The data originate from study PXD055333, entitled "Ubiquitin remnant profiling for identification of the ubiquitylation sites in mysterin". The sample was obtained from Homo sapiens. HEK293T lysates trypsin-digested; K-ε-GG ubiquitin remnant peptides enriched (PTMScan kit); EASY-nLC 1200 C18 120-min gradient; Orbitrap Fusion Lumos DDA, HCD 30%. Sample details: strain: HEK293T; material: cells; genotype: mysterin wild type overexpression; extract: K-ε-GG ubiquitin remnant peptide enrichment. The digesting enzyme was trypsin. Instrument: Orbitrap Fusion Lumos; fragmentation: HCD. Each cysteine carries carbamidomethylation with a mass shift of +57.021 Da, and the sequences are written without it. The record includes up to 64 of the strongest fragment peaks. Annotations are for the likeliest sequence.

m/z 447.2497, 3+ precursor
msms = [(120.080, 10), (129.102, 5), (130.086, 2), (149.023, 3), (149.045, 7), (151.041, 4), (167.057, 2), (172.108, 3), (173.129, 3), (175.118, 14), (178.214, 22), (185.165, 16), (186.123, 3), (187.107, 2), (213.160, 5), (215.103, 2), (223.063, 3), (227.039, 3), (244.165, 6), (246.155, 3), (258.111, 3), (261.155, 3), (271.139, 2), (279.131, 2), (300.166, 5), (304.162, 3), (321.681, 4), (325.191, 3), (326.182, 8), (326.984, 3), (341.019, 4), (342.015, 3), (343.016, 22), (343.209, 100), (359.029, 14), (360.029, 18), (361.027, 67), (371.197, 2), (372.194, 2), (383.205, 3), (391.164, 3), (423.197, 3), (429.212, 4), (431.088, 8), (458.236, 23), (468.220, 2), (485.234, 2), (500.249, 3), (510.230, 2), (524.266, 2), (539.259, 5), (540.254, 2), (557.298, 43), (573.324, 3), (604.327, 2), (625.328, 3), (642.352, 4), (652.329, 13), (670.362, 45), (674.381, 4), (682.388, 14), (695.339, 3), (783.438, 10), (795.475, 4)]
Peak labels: 175.118 y1 +R; 246.155 y2 +A; 343.209 y3 +P; 172.108 y3^2+; 458.236 y4 +D; 557.298 y5 +V; 300.166 b2 +GK[GG]; 429.212 b3 +E; 670.362 b6 +GAI; 783.438 b7 +I; 326.182 y3-NH3; 468.220 b4-H2O; 539.259 b5-H2O; 652.329 b6-H2O; 642.352 a6; 185.165 internal-IV-CO; 187.107 internal-VD-CO; 213.160 internal-IV; 215.103 internal-VD; 258.111 internal-EGA; 500.249 internal-K[GG]EGA
Peptide call: GK[GG]EGAIIVDPAR (confidence 99%)
Elemental formula: C57H98N18O19; Precursor mass error: +1.3 ppm; Intensity explained: 53%; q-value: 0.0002; Protein: Protein unc-45 homolog A (UNC45A, Q9H3U1); Protein positions: 278-289; Species: Homo sapiens; Observed mass: 1338.727 Da; Order not fixed by the main ion series: G1-K2, G4-I6